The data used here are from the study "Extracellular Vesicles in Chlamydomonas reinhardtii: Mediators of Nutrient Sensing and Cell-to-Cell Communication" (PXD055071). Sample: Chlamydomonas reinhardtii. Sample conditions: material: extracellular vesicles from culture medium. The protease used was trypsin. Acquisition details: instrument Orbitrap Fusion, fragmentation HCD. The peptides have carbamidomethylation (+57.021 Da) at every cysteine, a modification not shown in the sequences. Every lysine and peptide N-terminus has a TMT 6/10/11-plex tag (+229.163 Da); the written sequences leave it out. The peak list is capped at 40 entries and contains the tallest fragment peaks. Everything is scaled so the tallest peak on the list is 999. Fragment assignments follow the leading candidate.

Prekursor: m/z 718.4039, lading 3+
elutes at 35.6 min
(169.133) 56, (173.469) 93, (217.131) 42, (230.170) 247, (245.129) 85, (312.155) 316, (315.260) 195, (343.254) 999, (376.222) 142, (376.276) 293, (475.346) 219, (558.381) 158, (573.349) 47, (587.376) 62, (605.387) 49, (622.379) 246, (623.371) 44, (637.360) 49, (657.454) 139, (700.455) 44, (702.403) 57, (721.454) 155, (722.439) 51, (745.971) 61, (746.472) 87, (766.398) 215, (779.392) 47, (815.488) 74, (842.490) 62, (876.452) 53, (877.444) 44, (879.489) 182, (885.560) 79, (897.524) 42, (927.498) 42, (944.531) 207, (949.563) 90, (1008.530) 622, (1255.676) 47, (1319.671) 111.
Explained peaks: 376.28 = y1 +K, 475.35 = y2 +V, 622.38 = y3 +M(ox), 721.45 = y4 +V, 949.56 = y6 +DI, 573.35 = y8++ +PV, 637.36 = b3 +M(ox)FL, 766.40 = b4 +E, 879.49 = b5 +L, 1008.53 = b6 +E, 1319.67 = b9 +PVD, 558.38 = y3-CH4SO, 657.45 = y4-CH4SO, 885.56 = y6-CH4SO, 702.40 = b4-CH4SO, 815.49 = b5-CH4SO, 944.53 = b6-CH4SO, 1255.68 = b9-CH4SO, 312.16 = internal-PVD, 230.17 = intact tag
Sequences that fit: {"M(ox)FLELEPVDIVM(ox)VK": "99%"}
Mods: oxidation on M1 and oxidation on M12
Molecular formula: C93[13C]8H167N17[15N]2O27S2
Calculated monoisotopic mass: 2152.1929 Da
Precursor error: -1.4 ppm
Intensity explained: 61%
Cleavages seen: 10 of 13
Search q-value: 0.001
Protein's organism: Chlamydomonas reinhardtii
Neutral mass: 2152.190 Da
Residues whose order the peaks leave open: M1-L3, P7-V8